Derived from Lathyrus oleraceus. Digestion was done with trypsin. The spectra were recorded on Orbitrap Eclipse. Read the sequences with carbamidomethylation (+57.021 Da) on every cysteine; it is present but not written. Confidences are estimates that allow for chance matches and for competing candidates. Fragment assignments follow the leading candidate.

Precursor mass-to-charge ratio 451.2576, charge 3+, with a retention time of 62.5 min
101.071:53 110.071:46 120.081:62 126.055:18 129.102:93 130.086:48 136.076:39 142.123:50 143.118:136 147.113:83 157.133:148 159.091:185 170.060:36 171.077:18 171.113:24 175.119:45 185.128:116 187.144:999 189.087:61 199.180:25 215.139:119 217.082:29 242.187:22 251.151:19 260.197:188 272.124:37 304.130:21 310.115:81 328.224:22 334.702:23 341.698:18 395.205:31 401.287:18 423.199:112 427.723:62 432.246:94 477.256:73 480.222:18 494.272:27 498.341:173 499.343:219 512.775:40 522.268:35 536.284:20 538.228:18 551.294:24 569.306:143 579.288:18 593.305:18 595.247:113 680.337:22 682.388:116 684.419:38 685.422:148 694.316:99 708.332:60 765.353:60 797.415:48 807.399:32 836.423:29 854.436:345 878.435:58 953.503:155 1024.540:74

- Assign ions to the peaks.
  immonium H 110.07 | y(1)-H2O 129.10 | y(1)-NH3 130.09 | internal-AV-CO 143.12 | y(1) 147.11 | internal-LA-CO 157.13 | internal-AV 171.11 | internal-LA 185.13 | a(2) 187.14 | b(2) 215.14 | y(2)-H2O 242.19 | internal-LH 251.15 | y(2) 260.20 | internal-VGD 272.12 | internal-HGD 310.12 | b(3) 328.22 | y(6)++ 341.70 | internal-GDLH 423.20 | y(8)++ 427.72 | y(4) 432.25 | y(9)++ 477.26 | y(10)++ 512.78 | y(5)-H2O 551.29 | y(5) 569.31 | y(6) 682.39 | y(7) 797.42 | y(8)-H2O 836.42 | y(8) 854.44 | y(9) 953.50 | y(10) 1024.54

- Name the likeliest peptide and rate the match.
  {"TILAVGDLHGDLK": "99%"}

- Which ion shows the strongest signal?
  The ion a(2) gives the peak at m/z 187.144; it corresponds to the first 2 residues (TI), charge 1+, minus CO.

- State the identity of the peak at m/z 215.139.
  m/z 215.139: b(2), the first 2 residues (TI), charge 1+.

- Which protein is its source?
  Glycosylated integral ER membrane protein (KIW84_021765, A0A9D5B5S7, Pisum sativum), residues 73 to 85.